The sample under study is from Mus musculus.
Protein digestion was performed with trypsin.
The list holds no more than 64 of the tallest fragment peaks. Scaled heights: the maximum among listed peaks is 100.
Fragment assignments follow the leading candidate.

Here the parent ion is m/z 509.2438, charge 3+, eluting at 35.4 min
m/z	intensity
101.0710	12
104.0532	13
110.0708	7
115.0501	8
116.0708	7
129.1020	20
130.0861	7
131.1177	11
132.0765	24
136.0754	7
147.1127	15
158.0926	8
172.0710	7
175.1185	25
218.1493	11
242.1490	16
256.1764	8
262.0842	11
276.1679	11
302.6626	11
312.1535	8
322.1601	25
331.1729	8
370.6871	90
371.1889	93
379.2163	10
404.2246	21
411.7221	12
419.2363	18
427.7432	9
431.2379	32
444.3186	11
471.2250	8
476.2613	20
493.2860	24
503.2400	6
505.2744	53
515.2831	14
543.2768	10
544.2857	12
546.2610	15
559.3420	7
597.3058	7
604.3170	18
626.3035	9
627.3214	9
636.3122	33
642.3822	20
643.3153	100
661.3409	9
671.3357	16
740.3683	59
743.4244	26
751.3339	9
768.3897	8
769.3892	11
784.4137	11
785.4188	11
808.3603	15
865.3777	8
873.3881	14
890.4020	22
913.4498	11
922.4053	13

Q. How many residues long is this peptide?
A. The peptide has 14 residues.

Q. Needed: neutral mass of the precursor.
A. Take the m/z, subtract 1.00728, multiply what remains by 3, and you get 1524.710 Da.

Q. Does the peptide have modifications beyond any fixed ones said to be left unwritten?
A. No.

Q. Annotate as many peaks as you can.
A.
ion	m/z
imm(Q)	101.07
imm(M)	104.05
imm(Y)	136.08
y1-NH3	158.09
internal GGG	172.07
y1	175.12
b2	256.18
y2	276.17
b5²⁺	302.66
b6²⁺	331.17
y3	404.22
b3	419.24
b4	476.26
parent-H2O³⁺	503.24
y4	505.27
b5	604.32
y5	636.31
b6	661.34
y6	751.33
y7	808.36
y8	865.38
b9-NH3	873.39
b9	890.40
y9	922.41

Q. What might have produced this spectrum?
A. {"RVYGQGGGDMTQTR": "99%"}

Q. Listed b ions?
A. b2, b3, b4, b5, b6 and b9.

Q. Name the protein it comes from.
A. Svs2 protein (Semg1, Q3B802), residues 70 to 83 (other genes whose proteins hold it: 1).